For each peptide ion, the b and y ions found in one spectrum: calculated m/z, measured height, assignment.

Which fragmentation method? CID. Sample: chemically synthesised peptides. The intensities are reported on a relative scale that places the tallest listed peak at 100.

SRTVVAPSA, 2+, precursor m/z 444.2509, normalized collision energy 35
[
177.087 ... 1 y2+
244.140 ... 1 b2+
272.166 ... 1 b5++
274.140 ... 82 y3+
307.685 ... 1 b6++
345.177 ... 29 y4+
345.188 ... 29 b3+
356.211 ... 13 b7++
399.727 ... 24 b8++
444.245 ... 1 y5+
444.257 ... 1 b4+
543.314 ... 32 y6+
543.325 ... 32 b5+
614.362 ... 100 b6+
644.361 ... 1 y7+
711.415 ... 1 b7+
798.447 ... 2 b8+
]

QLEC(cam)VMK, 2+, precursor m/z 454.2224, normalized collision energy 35
[
147.113 ... 48 y1+
242.150 ... 21 b2+
269.130 ... 3 y4++
278.153 ... 89 y2+
333.651 ... 28 y5++
371.193 ... 12 b3+
377.222 ... 45 y3+
390.193 ... 6 y6++
531.223 ... 5 b4+
537.252 ... 100 y4+
630.292 ... 7 b5+
666.295 ... 70 y5+
761.332 ... 20 b6+
779.379 ... 10 y6+
]

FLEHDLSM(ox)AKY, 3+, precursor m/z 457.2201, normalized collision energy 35
[
182.081 ... 76 y1+
191.110 ... 1 y3++
261.160 ... 19 b2+
264.134 ... 3 b4++
264.628 ... 3 y4++
308.144 ... 10 y5++
310.176 ... 5 y2+
321.648 ... 11 b5++
378.190 ... 11 b6++
381.213 ... 15 y3+
390.202 ... 4 b3+
421.706 ... 16 b7++
422.199 ... 16 y7++
490.729 ... 4 y8++
495.223 ... 7 b8++
527.261 ... 4 b4+
528.249 ... 27 y4+
530.742 ... 3 b9++
555.250 ... 100 y9++
594.790 ... 59 b10++
611.792 ... 74 y10++
615.281 ... 38 y5+
642.288 ... 9 b5+
728.365 ... 7 y6+
755.372 ... 8 b6+
842.404 ... 2 b7+
843.392 ... 6 y7+
980.451 ... 1 y8+
989.440 ... 1 b8+
1060.477 ... 5 b9+
]

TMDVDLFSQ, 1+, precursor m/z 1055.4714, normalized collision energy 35
[
348.122 ... 5 b3+
381.177 ... 4 y3+
447.191 ... 6 b4+
494.261 ... 10 y4+
562.218 ... 17 b5+
609.288 ... 11 y5+
675.302 ... 42 b6+
708.356 ... 5 y6+
822.370 ... 100 b7+
823.383 ... 12 y7+
909.402 ... 65 b8+
954.424 ... 1 y8+
]

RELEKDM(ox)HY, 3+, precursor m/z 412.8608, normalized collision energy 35
[
182.081 ... 15 y1+
286.151 ... 13 b2+
291.105 ... 2 y4++
319.140 ... 5 y2+
328.690 ... 1 b5++
355.152 ... 11 y5++
386.203 ... 38 b6++
399.235 ... 6 b3+
459.721 ... 4 b7++
466.175 ... 18 y3+
476.216 ... 5 y7++
528.251 ... 100 b8++
528.278 ... 100 b4+
581.202 ... 6 y4+
656.373 ... 3 b5+
709.297 ... 1 y5+
771.400 ... 1 b6+
918.435 ... 1 b7+
]